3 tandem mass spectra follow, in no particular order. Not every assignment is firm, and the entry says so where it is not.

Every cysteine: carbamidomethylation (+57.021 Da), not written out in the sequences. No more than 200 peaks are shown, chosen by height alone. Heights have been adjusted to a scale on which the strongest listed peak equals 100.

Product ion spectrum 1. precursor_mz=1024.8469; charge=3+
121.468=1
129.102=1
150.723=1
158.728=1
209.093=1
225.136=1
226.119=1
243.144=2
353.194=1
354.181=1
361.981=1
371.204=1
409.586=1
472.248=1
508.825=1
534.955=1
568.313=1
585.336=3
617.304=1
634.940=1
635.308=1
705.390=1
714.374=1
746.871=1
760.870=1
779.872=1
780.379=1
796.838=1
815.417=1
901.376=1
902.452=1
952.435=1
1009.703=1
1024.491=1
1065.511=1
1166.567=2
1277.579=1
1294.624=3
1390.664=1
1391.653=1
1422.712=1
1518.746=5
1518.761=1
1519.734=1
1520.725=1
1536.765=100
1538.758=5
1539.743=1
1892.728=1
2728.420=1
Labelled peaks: none
Candidate peptides: not identified

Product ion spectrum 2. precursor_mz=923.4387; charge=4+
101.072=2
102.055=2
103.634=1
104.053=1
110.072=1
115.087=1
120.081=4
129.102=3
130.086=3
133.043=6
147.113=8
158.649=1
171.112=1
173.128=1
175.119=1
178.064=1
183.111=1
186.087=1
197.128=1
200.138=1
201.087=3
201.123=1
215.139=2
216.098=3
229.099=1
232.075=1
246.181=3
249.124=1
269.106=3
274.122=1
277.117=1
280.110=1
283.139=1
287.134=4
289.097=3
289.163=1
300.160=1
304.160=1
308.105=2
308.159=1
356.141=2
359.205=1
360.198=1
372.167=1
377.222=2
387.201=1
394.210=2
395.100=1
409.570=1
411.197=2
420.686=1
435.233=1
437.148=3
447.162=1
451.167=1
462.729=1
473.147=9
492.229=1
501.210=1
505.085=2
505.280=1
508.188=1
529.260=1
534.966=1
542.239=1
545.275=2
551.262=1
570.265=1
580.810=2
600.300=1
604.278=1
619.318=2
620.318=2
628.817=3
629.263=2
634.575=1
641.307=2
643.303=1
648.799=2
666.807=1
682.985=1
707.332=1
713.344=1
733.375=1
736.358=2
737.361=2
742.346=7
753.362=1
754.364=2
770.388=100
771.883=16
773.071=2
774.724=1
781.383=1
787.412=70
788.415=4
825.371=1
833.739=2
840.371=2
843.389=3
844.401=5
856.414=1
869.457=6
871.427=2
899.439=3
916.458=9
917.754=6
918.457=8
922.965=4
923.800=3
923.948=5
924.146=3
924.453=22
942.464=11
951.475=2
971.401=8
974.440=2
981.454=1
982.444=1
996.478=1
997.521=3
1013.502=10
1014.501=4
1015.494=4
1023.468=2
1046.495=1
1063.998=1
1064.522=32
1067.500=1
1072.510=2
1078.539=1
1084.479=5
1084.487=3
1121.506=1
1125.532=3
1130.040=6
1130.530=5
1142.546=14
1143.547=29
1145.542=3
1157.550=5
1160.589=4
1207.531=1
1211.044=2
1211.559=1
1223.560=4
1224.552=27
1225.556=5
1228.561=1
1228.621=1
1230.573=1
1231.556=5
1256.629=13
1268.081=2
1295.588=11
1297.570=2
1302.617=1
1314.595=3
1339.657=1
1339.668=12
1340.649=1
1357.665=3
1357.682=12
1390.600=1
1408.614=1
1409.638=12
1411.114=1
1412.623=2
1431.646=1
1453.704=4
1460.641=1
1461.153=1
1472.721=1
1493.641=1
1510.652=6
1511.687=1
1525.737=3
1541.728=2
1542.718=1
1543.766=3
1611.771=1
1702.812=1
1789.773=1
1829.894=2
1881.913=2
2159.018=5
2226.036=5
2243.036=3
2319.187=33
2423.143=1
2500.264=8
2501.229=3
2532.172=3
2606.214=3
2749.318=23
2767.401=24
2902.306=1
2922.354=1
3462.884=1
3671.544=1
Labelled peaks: 175.119 = y1+, 289.163 = y2+, 360.198 = y3+, 545.275 = y5+, 770.388 = y7+, 869.457 = y8+, 435.233 = y8++, 997.521 = y9+, 1157.550 = y10+, 1829.894 = y16+, 1015.494 = y18++, 1072.510 = y19++, 1130.040 = y20++, 2606.214 = y23+, 269.106 = b2+, 356.141 = b3+, 840.371 = b8+, 420.686 = b8++, 971.401 = b9+, 1084.487 = b10+, 1231.556 = b11+, 666.807 = b12++, 1431.646 = b13+, 1789.773 = b16+, 1023.468 = b19++, 2159.018 = b20+, 1411.114 = b25++, 753.362 = y7-NH3+, 942.464 = y17-NH3++, 1063.998 = y19-NH3++, 1121.506 = y20-NH3++, 1702.812 = y31-NH3++, 1314.595 = b12-H2O+, 707.332 = b13-H2O++, 2243.036 = b21-NH3+, 2902.306 = b26-H2O+, 1230.573 = p+++, 411.197 = PQNA internal, 101.072 = imm Q, 102.055 = imm E, 104.053 = imm M, 110.072 = imm H, 120.081 = imm F, 133.043 = imm C(cam), 754.364 = y7-NH3+ isotope
Candidate peptides:
  MHSPQTSAMLFTVDNEAGKITCLCQVPQNAANR with an M+1 precursor (99%)
Calculated mass: 3688.7218 Da
Matched intensity: 25%
Bond coverage: 22 of 32
Organism: Homo sapiens
Residues the ladder does not order: M1-H2, P4-A8, G18-K19, T21-L23, P27-Q28, N29-A30

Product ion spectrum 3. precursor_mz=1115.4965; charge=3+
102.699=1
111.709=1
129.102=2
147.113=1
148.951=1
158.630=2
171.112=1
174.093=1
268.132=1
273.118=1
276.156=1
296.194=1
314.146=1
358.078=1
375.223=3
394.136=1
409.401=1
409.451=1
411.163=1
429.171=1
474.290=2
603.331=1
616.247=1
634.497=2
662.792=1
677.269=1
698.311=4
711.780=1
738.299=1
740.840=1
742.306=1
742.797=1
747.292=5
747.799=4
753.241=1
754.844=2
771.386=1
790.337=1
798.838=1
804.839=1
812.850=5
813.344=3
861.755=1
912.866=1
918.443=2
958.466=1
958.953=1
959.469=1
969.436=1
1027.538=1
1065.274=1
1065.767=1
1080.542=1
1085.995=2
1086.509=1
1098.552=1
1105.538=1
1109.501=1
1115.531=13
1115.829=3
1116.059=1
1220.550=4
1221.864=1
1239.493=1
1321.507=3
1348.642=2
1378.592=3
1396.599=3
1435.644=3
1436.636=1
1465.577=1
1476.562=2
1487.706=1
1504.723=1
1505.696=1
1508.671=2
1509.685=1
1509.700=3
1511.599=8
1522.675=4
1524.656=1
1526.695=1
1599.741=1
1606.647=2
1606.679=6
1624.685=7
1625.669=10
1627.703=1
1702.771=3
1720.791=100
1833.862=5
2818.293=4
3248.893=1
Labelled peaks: 147.113 = y1+, 276.156 = y2+, 375.223 = y3+, 474.290 = y4+, 603.331 = y5+, 1105.538 = y9+, 1220.550 = y10+, 1348.642 = y11+, 1435.644 = y12+, 1522.675 = y13+, 1720.791 = y15+, 1833.862 = y16+, 2818.293 = y25+, 273.118 = b4+, 753.241 = b8+, 1239.493 = b12+, 677.269 = b13++, 1511.599 = b15+, 1624.685 = b16+, 812.850 = b16++, 129.102 = y1-H2O+, 959.469 = y8-NH3+, 1702.771 = y15-H2O+, 1487.706 = y27-H3PO4++, 429.171 = b6-H3PO4+, 711.780 = b14-H2O++, 747.292 = b15-H2O++, 1526.695 = b16-H3PO4+, 1606.679 = b16-H2O+, 1109.501 = p-H2O+++, 747.799 = b15-H2O++ isotope, 1436.636 = y12+ isotope
Candidate peptides:
  SGAGSS(+79.97)PETKEQNSALPTSSQDEELMEVVEK (50%)
  S(+79.97)GAGSSPETKEQNSALPTSSQDEELMEVVEK (15%)
  SGAGS(+79.97)SPETKEQNSALPTSSQDEELMEVVEK (15%)
  anything else (20%)
Too few site-determining ions to place the modification firmly.

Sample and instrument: This one is from Homo sapiens. Protein digestion was performed with trypsin. The peptides were measured on Q Exactive Plus. The peak lists were processed by MaxQuant, which moves fragments of known charge to their 1+ m/z.